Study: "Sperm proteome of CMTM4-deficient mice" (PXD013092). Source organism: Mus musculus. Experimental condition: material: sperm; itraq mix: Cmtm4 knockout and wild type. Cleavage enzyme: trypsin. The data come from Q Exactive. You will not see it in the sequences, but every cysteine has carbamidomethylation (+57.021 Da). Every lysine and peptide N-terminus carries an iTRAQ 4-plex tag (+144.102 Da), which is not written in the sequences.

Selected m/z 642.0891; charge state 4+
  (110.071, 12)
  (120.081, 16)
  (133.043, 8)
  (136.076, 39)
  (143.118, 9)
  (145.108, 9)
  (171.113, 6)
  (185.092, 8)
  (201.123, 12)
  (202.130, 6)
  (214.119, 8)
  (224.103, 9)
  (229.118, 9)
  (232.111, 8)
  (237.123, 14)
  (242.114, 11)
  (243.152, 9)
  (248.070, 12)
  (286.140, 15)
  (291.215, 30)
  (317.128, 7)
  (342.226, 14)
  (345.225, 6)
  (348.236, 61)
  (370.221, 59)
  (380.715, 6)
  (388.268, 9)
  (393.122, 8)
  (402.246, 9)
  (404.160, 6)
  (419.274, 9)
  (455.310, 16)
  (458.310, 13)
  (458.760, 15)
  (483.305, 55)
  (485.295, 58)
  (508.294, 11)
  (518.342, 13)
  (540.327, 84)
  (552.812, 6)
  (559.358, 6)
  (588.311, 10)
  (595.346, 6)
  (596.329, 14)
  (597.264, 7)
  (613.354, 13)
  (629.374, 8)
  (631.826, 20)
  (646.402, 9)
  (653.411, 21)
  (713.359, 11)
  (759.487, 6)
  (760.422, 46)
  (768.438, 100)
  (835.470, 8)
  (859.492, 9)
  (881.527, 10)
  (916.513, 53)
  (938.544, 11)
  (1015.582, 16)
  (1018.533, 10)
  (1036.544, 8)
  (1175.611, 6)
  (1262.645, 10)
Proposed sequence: GPAIGIDLGTTYSCVGVFQHGK
ID confidence: 0.99
Modified residues: only the fixed ones
Monoisotopic mass: 2564.3301 Da
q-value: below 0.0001
Observed mass: 2564.327 Da
Order taken from the database: P2-A3
Peak labels: immonium H (110.071); immonium F (120.081); immonium C(cam) (133.043); immonium Y (136.076); internal IG-CO (143.118); whole tag (145.108); internal IG (171.113); internal ID-CO (201.123); b1 (202.130); internal ID (229.118); y3++ (243.152); internal SC (248.070); internal GID (286.140); y1 (291.215); internal CVG (317.128); a3 (342.226); y2 (348.236); b3 (370.221); y5++ (380.715); internal SCVG (404.160); a4 (455.310); y7++ (458.760); b4 (483.305); y3 (485.295); y8++ (508.294); b5 (540.327); y9++ (588.311); y4-H2O (595.346); y4-NH3 (596.329); y4 (613.354); y10++ (631.826); b6 (653.411); y11++ (713.359); y5 (760.422); b7 (768.438); y6 (859.492); b8 (881.527); y7 (916.513); b9 (938.544); y8 (1015.582); y9 (1175.611); y10 (1262.645)